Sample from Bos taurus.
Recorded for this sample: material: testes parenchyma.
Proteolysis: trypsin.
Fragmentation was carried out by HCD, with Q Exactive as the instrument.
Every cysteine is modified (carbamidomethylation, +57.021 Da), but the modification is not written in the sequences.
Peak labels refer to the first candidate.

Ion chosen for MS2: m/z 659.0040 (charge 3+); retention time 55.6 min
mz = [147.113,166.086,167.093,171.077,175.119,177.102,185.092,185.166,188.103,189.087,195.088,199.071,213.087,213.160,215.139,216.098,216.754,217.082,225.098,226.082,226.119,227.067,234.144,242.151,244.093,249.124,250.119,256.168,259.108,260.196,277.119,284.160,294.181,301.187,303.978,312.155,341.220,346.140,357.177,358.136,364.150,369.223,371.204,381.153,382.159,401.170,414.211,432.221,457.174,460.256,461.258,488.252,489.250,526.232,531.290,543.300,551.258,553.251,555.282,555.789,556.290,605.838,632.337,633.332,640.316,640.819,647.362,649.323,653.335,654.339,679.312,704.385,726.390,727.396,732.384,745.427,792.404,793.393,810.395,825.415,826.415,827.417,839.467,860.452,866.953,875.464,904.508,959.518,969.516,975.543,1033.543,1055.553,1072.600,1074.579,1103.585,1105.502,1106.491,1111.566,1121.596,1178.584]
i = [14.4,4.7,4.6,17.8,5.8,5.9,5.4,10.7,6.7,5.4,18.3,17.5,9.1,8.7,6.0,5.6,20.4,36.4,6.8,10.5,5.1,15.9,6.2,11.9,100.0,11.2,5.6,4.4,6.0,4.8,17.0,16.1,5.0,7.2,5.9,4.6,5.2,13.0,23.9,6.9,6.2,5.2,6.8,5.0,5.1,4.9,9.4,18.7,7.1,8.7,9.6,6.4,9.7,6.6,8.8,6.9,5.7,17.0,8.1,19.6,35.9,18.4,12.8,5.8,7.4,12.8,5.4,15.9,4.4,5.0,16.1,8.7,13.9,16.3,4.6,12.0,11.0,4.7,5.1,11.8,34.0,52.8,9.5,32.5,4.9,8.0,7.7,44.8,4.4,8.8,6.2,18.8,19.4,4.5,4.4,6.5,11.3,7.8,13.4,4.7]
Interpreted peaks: {"147.113": "y1", "177.102": "y3-H2O++", "216.098": "a2", "226.082": "b2-H2O", "227.067": "b2-NH3", "234.144": "y2", "244.093": "b2", "371.204": "y3", "381.153": "b3", "551.258": "b5", "653.335": "precursor-NH3+++", "679.312": "b6", "726.390": "y6", "792.404": "b7", "839.467": "y7", "1055.553": "y9"}
First choice: DQHGLQLQSEINQLHSK
Certainty: 99%
Modified residues: none
Error: -0.9 ppm
Cleavages seen: 11 of 16
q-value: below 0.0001
Precursor neutral mass: 1973.990 Da
Likely also present: DQIVDLTVGNNK (2+), giving b3 357.177, y4 432.221, y5 531.290, y6 632.337, y8 860.452, y9 959.518, y10 1072.600